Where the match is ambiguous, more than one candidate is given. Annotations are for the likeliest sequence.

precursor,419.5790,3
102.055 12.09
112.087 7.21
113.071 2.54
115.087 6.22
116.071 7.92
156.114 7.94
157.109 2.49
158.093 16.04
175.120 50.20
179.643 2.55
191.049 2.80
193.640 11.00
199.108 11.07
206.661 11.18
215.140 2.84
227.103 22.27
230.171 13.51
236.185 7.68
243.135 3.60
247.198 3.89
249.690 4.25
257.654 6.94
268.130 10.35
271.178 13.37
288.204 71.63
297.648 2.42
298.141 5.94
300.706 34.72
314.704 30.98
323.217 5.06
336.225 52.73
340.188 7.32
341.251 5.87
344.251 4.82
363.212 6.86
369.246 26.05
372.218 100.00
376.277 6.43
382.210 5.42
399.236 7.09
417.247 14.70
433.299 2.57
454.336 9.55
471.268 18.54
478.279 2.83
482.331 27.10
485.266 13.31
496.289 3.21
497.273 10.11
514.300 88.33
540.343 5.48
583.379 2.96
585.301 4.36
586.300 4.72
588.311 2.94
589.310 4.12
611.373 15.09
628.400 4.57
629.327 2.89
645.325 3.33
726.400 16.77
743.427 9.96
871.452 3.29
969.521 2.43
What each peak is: 372.218 [b4(2+)], 514.300 [y4], 288.204 [y2], 175.120 [y1], 314.704 [b3(2+)], 482.331 [b2-NH3], 227.103 [int. PE], 726.400 [b4-NH3], 158.093 [y1-NH3], 611.373 [b3-NH3], 417.247 [y3], 230.171 [tag ion], 271.178 [y2-NH3], 485.266 [b6(2+)], 102.055 [imm E], 199.108 [int. PE-CO], 193.640 [b1(2+)], 497.273 [y4-NH3], 743.427 [b4], 340.188 [int. PEL], 112.087 [imm R-NH3], 399.236 [y3-H2O], 257.654 [y4(2+)], 363.212 [b4-H2O(2+)], 628.400 [b3], 243.135 [int. LE], 871.452 [y7], 496.289 [y4-H2O], 629.327 [y5], 215.140 [int. LE-CO], 157.109 [y1-H2O], 969.521 [b6]
Putative IDs:
  (tmt)-RLEDPELR [99%]
Mods: a TMT 6/10/11-plex tag on the N-terminus | Mass error: +5.1 ppm | Share of listed intensity explained: 69% | Cleavages seen: 6 of 7 | Species: Desulfitobacterium hafniense | Order not shown by the fragments: L2-E3

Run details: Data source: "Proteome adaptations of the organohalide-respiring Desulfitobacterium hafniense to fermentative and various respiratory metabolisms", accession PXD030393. This one is from Desulfitobacterium hafniense DCB-2. Experimental condition: strain: DCB-2; material: cells; extract: OFF-Gel peptide fraction; fraction: 02. The proteins were cleaved with trypsin. Note that the data were acquired on Orbitrap Fusion Lumos with HCD fragmentation.